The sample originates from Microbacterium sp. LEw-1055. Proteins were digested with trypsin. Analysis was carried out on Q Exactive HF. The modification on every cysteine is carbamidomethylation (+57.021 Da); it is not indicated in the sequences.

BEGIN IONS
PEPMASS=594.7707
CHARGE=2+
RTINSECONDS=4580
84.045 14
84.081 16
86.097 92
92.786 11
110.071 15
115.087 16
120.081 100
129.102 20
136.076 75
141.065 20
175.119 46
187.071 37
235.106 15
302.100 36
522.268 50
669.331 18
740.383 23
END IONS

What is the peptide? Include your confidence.
ADDFAFPSYR
Assignment confidence: secure, 99%

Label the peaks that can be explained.
immonium F (120.081); immonium Y (136.076); y1 (175.119); b2 (187.071); b3 (302.100); y4 (522.268); y5 (669.331); y6 (740.383)

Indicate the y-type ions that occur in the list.
y1, y4, y5 and y6.